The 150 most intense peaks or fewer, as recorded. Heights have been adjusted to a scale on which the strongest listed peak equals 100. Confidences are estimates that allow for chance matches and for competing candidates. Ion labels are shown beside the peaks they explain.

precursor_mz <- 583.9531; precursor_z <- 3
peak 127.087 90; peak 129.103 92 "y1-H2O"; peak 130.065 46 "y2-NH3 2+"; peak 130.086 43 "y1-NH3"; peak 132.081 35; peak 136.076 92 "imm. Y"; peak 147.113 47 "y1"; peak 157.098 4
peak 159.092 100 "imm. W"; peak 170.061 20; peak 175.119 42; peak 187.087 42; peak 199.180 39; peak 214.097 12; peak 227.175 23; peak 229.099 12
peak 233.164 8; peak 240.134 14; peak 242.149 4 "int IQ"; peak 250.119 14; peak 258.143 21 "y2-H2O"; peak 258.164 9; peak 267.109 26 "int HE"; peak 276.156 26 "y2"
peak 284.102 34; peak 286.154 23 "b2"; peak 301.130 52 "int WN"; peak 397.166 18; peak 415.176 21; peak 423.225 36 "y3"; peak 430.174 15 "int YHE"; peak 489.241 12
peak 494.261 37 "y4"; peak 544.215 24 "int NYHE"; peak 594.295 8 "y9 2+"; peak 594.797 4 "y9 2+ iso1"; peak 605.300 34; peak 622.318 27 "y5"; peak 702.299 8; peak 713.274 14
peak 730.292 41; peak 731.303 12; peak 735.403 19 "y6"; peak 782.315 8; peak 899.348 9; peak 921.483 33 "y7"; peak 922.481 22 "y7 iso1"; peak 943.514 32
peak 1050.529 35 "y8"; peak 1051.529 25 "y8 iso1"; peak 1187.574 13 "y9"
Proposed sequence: VWNYHEWIQAFEK (0.98)
Modified residues: none; Chemical formula: C85H112N20O21; Mass error: +3.6 ppm; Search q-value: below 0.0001; Observed mass: 1748.837 Da; Residues the ladder does not order: V1-W2, N3-Y4

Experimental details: The sample under study is from Arabidopsis thaliana. The sample: strain: Col-0; material: roots; treatment: naphthyl acetic acid; dose: 5 µM; time: 3 days after treatment (17 days growth); medium: 0.3x Murashige and Skoog, 1% sucrose, liquid; extract: anti-GFP co-immunoprecipitation of crosslinked microsomes. The proteins were cleaved with trypsin. Which instrument? Q Exactive.